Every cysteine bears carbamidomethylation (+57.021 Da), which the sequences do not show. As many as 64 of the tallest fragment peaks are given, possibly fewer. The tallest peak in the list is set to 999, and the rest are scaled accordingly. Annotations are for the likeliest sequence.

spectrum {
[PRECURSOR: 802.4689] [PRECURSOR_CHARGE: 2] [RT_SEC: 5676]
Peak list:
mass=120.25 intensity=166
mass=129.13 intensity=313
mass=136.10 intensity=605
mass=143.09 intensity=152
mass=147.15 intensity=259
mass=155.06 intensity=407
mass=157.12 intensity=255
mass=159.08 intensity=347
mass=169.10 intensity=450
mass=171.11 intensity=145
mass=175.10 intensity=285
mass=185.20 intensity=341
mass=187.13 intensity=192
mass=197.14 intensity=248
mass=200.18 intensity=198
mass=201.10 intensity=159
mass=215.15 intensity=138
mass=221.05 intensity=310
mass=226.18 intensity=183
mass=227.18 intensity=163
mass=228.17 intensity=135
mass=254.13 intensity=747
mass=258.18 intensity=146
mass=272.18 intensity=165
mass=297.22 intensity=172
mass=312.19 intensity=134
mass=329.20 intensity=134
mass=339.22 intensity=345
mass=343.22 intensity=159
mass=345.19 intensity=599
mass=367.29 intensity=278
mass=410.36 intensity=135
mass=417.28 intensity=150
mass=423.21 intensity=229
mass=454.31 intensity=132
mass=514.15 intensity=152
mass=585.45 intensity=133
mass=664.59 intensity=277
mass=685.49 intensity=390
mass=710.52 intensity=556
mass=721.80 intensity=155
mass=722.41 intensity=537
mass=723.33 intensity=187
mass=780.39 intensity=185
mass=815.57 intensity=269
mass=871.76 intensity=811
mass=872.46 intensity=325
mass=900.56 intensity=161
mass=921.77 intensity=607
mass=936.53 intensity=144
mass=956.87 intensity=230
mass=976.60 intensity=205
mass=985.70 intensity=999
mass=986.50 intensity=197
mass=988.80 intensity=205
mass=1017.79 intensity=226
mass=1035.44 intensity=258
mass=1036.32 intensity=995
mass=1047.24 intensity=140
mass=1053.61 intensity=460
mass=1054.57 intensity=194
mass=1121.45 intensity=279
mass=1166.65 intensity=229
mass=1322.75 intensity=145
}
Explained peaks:
147.15: y1
423.21: y3
1053.61: y9
1166.65: y10
1322.75: y12
710.52: y13^2
185.20: b2
339.22: b4
129.13: y1-H2O
157.12: a2
254.13: a3
410.36: a5
136.10: immonium Y
1054.57: y9 isotope
Proposed peptides:
* ALPGVISTETLVYLK (confidence 99%)
PTMs: none
Mass error: -0.0 ppm
Intensity explained: 26%
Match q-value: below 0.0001
Measured neutral mass: 1602.923 Da
Order not fixed by the main ion series: A1-L2, S7-V12, Y13-L14

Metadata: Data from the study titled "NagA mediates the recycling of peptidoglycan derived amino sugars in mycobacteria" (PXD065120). This sample is of Mycolicibacterium smegmatis origin. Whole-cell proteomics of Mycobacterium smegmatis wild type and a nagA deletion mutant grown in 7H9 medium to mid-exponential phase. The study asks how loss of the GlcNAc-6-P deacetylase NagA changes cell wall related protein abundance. Recorded for this sample: material: whole cells; medium: Middlebrook 7H9; time: mid-exponential phase (OD600 0.8); genotype: wild type. The digest was prepared with trypsin. Which instrument? Orbitrap Fusion. Fragments were measured at unit resolution, so match them within 0.5 m/z.